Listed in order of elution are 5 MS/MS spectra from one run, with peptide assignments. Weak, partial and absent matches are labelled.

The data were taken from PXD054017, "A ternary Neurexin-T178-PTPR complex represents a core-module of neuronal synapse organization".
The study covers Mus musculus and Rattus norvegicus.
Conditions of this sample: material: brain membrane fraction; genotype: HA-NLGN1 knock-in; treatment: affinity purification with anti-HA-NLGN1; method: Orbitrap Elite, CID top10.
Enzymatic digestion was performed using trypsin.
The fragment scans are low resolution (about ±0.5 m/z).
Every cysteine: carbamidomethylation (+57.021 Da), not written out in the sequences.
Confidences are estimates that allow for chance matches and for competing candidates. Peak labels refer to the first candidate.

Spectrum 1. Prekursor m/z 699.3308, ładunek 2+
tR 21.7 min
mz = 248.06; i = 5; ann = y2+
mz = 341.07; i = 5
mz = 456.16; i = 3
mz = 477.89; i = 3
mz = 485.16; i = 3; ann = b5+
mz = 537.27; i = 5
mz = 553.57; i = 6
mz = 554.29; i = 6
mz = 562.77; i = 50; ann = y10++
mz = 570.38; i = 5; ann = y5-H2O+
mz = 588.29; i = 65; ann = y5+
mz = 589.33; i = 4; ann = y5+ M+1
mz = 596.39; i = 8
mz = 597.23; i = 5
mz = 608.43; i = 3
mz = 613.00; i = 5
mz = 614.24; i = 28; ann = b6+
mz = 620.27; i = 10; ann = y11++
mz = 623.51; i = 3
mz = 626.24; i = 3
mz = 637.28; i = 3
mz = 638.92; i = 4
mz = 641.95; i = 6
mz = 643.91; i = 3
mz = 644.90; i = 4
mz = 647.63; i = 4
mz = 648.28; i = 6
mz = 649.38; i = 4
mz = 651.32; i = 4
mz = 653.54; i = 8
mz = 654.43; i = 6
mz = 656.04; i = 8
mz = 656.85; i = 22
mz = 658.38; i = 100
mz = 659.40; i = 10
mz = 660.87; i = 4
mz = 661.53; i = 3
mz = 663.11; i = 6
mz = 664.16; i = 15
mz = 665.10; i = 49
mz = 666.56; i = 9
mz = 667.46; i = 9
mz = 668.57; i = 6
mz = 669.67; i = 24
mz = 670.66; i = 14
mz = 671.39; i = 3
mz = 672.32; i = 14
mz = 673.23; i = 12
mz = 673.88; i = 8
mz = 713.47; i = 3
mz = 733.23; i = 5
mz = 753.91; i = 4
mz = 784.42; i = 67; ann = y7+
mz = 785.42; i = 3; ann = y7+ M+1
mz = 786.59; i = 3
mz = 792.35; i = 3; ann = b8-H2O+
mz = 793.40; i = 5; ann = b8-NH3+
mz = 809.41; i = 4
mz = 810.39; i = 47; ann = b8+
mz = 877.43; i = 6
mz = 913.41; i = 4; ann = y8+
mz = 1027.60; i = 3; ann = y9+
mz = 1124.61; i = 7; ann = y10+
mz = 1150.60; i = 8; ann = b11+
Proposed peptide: TGDPNQ(deam)PVPQDTK
Est. probability: 98%

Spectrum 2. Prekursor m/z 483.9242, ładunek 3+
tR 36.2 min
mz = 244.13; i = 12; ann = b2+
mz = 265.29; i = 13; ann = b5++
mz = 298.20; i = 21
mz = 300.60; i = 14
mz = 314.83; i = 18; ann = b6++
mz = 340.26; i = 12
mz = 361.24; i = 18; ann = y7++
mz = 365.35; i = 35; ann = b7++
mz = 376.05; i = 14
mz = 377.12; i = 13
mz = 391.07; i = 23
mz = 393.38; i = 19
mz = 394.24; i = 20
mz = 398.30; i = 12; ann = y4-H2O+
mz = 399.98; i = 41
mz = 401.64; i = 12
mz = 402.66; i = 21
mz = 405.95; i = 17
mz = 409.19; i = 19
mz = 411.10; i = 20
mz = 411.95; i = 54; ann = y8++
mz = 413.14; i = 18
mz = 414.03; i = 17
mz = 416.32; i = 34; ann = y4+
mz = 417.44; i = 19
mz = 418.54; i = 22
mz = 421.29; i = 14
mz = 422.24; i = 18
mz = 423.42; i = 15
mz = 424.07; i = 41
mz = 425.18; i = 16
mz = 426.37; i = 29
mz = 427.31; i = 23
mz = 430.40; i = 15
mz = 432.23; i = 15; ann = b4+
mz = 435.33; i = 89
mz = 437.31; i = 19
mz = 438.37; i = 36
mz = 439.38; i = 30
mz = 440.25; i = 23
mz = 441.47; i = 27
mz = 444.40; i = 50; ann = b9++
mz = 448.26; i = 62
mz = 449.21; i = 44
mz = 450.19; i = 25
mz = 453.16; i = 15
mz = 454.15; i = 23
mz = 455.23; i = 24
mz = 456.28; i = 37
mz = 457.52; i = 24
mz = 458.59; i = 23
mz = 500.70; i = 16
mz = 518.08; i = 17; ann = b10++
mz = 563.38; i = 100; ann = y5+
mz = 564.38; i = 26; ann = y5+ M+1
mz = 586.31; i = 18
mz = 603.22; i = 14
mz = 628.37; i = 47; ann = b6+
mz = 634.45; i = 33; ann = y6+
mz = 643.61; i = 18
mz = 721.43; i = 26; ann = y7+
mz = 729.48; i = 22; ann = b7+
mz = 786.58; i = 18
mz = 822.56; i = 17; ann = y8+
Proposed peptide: KN(deam)STPVTSAFPTAK
Est. probability: 95%

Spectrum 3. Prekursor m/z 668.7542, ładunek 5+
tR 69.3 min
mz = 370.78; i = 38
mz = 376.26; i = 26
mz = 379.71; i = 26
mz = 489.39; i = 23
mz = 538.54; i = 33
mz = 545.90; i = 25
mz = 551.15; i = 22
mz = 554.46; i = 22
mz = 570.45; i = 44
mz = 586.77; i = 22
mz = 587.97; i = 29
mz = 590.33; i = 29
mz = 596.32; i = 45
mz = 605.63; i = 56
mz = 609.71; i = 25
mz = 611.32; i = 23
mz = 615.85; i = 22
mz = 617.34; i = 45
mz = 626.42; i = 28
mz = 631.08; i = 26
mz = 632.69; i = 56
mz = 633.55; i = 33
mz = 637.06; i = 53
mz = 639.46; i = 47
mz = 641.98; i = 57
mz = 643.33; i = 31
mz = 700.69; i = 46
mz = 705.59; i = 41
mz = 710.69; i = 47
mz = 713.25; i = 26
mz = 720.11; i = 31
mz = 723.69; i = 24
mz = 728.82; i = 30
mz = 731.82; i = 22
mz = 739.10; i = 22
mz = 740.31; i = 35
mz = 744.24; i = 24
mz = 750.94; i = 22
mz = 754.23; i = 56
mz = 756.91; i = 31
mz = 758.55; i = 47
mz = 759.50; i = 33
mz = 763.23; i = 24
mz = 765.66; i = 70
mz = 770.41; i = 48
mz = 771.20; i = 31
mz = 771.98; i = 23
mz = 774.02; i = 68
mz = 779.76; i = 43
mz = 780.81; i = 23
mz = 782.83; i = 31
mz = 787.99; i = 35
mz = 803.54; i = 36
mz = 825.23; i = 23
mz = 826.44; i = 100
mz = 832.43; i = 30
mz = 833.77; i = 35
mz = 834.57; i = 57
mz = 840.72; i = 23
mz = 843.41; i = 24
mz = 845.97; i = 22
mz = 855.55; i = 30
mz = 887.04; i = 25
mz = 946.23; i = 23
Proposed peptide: none found

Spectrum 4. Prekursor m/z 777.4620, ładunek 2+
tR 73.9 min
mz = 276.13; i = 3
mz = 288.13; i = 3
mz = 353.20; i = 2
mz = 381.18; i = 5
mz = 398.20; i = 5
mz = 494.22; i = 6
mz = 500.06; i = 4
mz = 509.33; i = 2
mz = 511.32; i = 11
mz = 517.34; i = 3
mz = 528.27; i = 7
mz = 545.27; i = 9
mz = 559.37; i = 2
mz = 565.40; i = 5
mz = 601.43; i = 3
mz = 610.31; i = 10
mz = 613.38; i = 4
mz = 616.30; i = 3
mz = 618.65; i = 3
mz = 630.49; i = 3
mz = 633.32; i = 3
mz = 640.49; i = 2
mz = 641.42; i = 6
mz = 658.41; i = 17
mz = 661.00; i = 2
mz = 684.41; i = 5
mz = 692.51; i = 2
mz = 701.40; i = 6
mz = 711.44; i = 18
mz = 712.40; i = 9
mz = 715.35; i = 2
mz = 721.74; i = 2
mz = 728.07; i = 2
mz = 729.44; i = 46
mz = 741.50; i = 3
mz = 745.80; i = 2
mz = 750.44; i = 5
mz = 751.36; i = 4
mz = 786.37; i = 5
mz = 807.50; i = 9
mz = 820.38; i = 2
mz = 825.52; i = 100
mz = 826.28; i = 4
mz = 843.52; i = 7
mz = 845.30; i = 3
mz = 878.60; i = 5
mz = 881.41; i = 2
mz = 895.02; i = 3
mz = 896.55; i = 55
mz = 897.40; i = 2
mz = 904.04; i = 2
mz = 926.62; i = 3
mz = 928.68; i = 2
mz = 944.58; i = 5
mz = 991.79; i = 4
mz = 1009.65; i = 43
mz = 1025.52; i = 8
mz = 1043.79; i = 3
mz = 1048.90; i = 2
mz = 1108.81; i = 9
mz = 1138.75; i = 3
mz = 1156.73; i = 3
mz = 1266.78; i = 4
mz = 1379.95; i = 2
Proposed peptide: not identified

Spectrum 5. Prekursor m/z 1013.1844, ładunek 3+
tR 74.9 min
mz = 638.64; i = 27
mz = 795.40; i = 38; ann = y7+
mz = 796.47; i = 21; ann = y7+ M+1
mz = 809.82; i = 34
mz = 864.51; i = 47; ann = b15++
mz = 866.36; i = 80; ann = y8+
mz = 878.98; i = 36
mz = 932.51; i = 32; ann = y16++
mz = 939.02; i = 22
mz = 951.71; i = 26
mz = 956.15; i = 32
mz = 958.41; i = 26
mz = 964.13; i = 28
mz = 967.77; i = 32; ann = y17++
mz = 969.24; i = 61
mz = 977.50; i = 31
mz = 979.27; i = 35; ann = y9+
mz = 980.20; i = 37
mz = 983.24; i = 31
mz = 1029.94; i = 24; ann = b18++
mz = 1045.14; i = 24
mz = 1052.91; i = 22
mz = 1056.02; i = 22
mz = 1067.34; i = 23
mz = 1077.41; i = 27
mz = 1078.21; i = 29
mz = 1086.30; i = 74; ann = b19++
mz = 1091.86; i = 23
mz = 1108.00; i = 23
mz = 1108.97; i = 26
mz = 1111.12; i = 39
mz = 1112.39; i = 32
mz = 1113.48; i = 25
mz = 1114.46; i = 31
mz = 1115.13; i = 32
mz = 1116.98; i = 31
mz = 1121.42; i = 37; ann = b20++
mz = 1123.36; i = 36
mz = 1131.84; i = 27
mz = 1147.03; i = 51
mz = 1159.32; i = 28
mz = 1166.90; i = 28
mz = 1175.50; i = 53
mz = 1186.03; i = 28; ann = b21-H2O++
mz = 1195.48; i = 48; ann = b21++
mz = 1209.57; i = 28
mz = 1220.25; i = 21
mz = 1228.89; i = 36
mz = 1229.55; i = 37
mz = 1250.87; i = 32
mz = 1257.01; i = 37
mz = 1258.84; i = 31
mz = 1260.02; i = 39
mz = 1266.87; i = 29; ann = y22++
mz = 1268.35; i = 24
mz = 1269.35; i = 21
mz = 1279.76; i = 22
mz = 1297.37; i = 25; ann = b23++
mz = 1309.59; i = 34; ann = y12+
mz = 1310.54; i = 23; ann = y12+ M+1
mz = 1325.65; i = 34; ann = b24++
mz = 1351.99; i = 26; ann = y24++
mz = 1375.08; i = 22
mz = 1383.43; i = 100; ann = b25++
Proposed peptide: GNYGLLDQIQALRWVSENIAFFGGDPR picked at isotope +1
Est. probability: 99%